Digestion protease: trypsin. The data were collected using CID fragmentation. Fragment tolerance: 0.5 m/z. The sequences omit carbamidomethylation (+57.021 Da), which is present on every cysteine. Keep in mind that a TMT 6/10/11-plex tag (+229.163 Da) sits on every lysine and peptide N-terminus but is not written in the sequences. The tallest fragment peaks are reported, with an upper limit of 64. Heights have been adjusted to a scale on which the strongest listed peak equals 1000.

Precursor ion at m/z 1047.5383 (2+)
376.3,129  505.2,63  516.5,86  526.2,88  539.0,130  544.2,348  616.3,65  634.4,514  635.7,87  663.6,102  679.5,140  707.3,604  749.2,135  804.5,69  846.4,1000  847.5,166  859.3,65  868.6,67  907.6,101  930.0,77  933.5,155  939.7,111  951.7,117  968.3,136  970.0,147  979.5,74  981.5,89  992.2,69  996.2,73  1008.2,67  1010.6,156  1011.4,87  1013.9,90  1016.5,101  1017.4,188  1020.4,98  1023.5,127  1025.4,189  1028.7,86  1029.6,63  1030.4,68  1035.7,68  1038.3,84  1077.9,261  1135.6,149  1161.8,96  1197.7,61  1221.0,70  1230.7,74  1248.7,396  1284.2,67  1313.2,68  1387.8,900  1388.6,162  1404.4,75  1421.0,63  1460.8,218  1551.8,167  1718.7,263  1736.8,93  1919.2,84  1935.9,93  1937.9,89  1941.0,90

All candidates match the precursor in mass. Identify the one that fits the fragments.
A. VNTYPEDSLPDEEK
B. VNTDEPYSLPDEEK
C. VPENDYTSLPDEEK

VNTYPEDSLPDEEK, labeled A. Matched b and y ions stand at 15 for A, 10 for B and 9 for C.

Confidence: 99%
Fragment matches: 376.3 is y_1; 505.2 is y_2; 516.5 is a_3; 526.2 is b_3-18; 544.2 is b_3; 616.3 is y_3-18; 634.4 is y_3; 679.5 is a_4; 707.3 is b_4; 749.2 is y_4; 804.5 is b_5; 846.4 is y_5; 847.5 is y_5 13C; 933.5 is b_6; 1020.4 is a_7; 1028.7 is y_7-18; 1030.4 is b_7-18; 1038.3 is prec-18(2+); 1135.6 is b_8; 1161.8 is y_8; 1230.7 is b_9-18; 1248.7 is b_9; 1387.8 is y_10; 1460.8 is b_11; 1718.7 is b_13